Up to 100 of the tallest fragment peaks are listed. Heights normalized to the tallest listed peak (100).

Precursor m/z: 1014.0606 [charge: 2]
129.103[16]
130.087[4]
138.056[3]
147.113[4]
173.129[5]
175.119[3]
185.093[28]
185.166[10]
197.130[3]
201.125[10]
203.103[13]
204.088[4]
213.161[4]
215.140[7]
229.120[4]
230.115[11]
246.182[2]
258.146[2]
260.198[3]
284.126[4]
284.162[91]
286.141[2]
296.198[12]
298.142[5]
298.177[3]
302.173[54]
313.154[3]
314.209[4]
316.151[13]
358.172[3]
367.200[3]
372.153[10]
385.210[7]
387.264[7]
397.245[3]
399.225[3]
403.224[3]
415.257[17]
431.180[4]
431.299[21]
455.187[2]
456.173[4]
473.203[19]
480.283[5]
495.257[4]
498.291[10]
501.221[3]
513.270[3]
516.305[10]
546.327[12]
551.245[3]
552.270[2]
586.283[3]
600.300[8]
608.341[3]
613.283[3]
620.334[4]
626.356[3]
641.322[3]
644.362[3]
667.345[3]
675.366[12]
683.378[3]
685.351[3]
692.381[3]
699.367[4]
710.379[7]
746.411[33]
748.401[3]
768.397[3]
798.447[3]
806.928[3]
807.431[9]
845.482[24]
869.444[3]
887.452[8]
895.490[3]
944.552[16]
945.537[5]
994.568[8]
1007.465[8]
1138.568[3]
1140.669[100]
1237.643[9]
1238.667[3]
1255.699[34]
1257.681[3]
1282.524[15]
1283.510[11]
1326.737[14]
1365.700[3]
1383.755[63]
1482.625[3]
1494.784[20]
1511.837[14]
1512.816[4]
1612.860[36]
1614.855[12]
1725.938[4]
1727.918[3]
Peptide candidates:
1. TTVITQGADPVVVAEDGKVK (prob. 0.99)
Modified residues: none
Theoretical neutral mass: 2026.0946 Da
Error: +5.9 ppm
Intensity explained: 74%
Measured neutral mass: 2026.107 Da
Peak assignments: y1-H2O = 129.103; y1-NH3 = 130.087; y1 = 147.113; internal TV-CO = 173.129; b2-H2O = 185.093; internal VI-CO = 185.166; internal PV = 197.130; internal TV = 201.125; b2 = 203.103; internal VI = 213.161; internal IT = 215.140; internal TQ = 230.115; y2 = 246.182; internal ADP = 284.126; b3-H2O = 284.162; internal PVV = 296.198; b3 = 302.173; internal TVI = 314.209; internal TQGA = 358.172; internal QGAD = 372.153; a4 = 387.264; b4-H2O = 397.245; internal VVAE = 399.225; b4 = 415.257; y4 = 431.299; b5-H2O = 498.291; b5 = 516.305; y5 = 546.327; b6-H2O = 626.356; b6 = 644.362; y6 = 675.366; b7-H2O = 683.378; y14^2+ = 692.381; y7 = 746.411; y16^2+ = 806.928; y8 = 845.482; b9-H2O = 869.444; b9 = 887.452; y9 = 944.552; y11 = 1140.669; y12-NH3 = 1238.667; y12 = 1255.699; y13 = 1326.737; y14 = 1383.755; y15-NH3 = 1494.784; y16 = 1612.860; y17 = 1725.938

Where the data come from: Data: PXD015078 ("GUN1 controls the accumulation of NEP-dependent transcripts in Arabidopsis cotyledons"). This one is from Arabidopsis thaliana. Sample conditions: strain: Col-0; genotype: wild type; material: seedlings (cotyledons); treatment: lincomycin; time: 6 days after sowing; extract: soluble protein fraction. Proteolysis was carried out with trypsin. Mass spectrometer used: Q Exactive.